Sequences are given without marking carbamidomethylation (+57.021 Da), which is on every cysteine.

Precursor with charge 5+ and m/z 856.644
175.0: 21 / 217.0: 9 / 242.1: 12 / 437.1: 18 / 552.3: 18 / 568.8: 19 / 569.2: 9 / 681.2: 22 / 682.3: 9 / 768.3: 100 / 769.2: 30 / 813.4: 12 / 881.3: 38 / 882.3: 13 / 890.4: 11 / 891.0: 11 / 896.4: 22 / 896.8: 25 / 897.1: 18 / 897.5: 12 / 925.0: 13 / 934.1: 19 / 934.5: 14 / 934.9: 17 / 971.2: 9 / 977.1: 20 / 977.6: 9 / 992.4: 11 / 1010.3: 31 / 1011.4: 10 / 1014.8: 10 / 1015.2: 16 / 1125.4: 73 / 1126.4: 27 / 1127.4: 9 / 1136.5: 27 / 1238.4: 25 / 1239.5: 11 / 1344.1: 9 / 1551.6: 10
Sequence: LKPATDKDGKPLLPEAEEKPKPLSESELIDELSEDFDR - 0.90
Modified residues: none
Chemical formula: C188H304N46O67
Calculated mass: 4278.1795 Da
Explained intensity: 65%
Backbone bonds with an ion: 12 of 37
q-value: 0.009
Observed mass: 4278.184 Da
Peak labels:
175.0 y1
242.1 b2
437.1 y3
552.3 y4
681.2 y5
682.3 y5 isotope
768.3 y6
769.2 y6 isotope
881.3 y7
882.3 y7 isotope
934.1 b26 3+
977.1 b27 3+
992.4 y8-H2O
1010.3 y8
1011.4 y8 isotope
1014.8 b28 3+
1125.4 y9
1126.4 y9 isotope
1238.4 y10
1239.5 y10 isotope

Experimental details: Enzymatic digestion was performed using trypsin. The experiment used HCD for fragmentation. Expect fragment mass errors of up to 0.5 m/z.